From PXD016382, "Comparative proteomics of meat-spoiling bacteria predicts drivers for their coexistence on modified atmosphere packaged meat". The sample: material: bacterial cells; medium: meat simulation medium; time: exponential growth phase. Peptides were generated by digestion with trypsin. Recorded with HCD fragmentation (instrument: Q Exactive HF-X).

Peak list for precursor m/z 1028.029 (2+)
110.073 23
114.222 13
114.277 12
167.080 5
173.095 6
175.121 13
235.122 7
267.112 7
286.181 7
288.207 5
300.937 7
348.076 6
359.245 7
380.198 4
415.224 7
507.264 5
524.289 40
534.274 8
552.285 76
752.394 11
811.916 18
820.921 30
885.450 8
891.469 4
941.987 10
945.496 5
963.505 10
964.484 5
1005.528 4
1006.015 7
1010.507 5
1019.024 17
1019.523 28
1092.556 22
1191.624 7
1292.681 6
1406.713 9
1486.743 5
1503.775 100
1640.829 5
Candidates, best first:
1. TALEHPNTVSNFQQEAIR (high)
Modified residues: none | Chemical formula: C88H139N27O30 | Monoisotopic mass: 2054.0181 Da | Explained intensity: 89% | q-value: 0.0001 | From protein: Glutathione biosynthesis bifunctional protein GshAB (gshAB, A0AAW9KDN7) | Species: Carnobacterium maltaromaticum | Precursor neutral mass: 2054.043 Da | Order not shown by the fragments: T1-A2, F12-E15
Peaks accounted for:
110.07 → Imm-H
173.10 → b_2
175.12 → y_1
235.12 → HP internal
267.11 → EH internal
286.18 → b_3
288.21 → y_2
359.25 → y_3
380.20 → LEH internal
415.22 → b_4
524.29 → a_5
534.27 → b_5-H2O
552.29 → b_5
752.39 → y_13²⁺
811.92 → y_14-H2O²⁺
820.92 → y_14²⁺
885.45 → y_15²⁺
891.47 → y_7
941.99 → y_16²⁺
945.50 → b_9-H2O
963.51 → b_9
1005.53 → y_8
1019.02 → precursor-H2O²⁺
1019.52 → precursor-NH3²⁺
1092.56 → y_9
1191.62 → y_10
1292.68 → y_11
1406.71 → y_12
1486.74 → y_13-NH3
1503.78 → y_13
1640.83 → y_14